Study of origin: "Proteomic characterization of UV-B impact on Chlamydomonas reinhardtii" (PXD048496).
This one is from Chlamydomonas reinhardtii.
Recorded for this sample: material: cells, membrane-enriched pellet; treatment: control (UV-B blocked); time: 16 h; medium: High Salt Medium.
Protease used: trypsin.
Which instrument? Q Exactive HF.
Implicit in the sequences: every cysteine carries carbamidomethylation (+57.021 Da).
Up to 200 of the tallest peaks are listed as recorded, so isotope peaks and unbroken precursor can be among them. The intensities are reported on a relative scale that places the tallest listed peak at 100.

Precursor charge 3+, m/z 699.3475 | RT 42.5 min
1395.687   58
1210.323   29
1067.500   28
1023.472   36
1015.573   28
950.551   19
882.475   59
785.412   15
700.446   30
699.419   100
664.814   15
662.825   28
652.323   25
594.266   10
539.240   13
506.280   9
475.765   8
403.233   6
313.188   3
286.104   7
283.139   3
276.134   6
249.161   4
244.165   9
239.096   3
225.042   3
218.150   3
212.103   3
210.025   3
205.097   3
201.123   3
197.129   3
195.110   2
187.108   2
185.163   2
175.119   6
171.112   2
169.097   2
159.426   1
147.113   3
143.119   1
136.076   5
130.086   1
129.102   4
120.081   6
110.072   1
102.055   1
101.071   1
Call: HAGLCLETQGFPNAINEPK
How sure: 0.90
Next best: none in contention
Formula: C91H142N26O29S | Monoisotopic mass: 2095.0157 Da | Precursor error: +2.4 ppm | Taxon: Chlamydomonas reinhardtii | Observed mass: 2095.021 Da | Residues the ladder does not order: H1-C5, E7-G10, N13-N16
Fragment annotation:
101.07 → immonium Q
102.06 → immonium E
110.07 → immonium H
120.08 → immonium F
129.10 → y1-H2O
130.09 → y1-NH3
147.11 → y1
187.11 → y3++
244.17 → y2
283.14 → internal-PNA
539.24 → b5
652.32 → b6
785.41 → y7
882.48 → y8
1067.50 → b10